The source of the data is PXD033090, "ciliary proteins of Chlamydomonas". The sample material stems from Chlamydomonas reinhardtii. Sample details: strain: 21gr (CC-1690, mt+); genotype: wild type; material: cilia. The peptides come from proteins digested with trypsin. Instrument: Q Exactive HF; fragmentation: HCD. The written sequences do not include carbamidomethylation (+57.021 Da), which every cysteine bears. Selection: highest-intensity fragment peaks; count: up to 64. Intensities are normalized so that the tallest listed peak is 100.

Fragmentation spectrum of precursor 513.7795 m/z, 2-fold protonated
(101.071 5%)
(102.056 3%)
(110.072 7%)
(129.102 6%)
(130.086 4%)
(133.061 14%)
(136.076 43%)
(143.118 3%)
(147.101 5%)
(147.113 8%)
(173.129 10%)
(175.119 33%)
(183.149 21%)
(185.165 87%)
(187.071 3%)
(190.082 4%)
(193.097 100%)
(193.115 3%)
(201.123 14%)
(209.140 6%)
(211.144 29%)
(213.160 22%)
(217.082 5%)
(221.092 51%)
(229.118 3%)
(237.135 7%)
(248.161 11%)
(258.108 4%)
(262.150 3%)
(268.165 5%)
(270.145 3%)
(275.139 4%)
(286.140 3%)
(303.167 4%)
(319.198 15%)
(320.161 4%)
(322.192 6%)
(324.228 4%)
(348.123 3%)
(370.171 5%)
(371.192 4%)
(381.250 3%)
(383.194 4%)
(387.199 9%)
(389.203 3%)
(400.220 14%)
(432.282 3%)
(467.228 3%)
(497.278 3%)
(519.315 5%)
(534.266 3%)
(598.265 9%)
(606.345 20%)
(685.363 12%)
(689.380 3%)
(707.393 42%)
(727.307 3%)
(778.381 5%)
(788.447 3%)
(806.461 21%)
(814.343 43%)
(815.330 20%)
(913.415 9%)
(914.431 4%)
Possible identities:
  GYVTSSIATK (confident, 99%)
Mods: none
Calculated monoisotopic mass: 1025.5393 Da
Precursor neutral mass: 1025.544 Da
Cleavage: one end was not made by the enzyme
Residues the ladder does not order: G1-Y2
Peak labels:
(101.071 5%) ?
(102.056 3%) ?
(110.072 7%) ?
(129.102 6%) y1-H2O
(130.086 4%) y1-NH3
(133.061 14%) ?
(136.076 43%) immonium Y
(143.118 3%) ?
(147.101 5%) ?
(147.113 8%) y1
(173.129 10%) int(VT-CO)
(175.119 33%) ?
(183.149 21%) ?
(185.165 87%) ?
(187.071 3%) ?
(190.082 4%) ?
(193.097 100%) a2
(193.115 3%) ?
(201.123 14%) int(VT)
(209.140 6%) ?
(211.144 29%) ?
(213.160 22%) ?
(217.082 5%) ?
(221.092 51%) b2
(229.118 3%) ?
(237.135 7%) ?
(248.161 11%) y2
(258.108 4%) ?
(262.150 3%) ?
(268.165 5%) ?
(270.145 3%) ?
(275.139 4%) ?
(286.140 3%) ?
(303.167 4%) ?
(319.198 15%) y3
(320.161 4%) b3
(322.192 6%) ?
(324.228 4%) ?
(348.123 3%) ?
(370.171 5%) ?
(371.192 4%) ?
(381.250 3%) ?
(383.194 4%) ?
(387.199 9%) ?
(389.203 3%) int(TSSI)
(400.220 14%) ?
(432.282 3%) y4
(467.228 3%) ?
(497.278 3%) ?
(519.315 5%) y5
(534.266 3%) ?
(598.265 9%) ?
(606.345 20%) y6
(685.363 12%) ?
(689.380 3%) y7-H2O
(707.393 42%) y7
(727.307 3%) ?
(778.381 5%) ?
(788.447 3%) y8-H2O
(806.461 21%) y8
(814.343 43%) ?
(815.330 20%) ?
(913.415 9%) ?
(914.431 4%) ?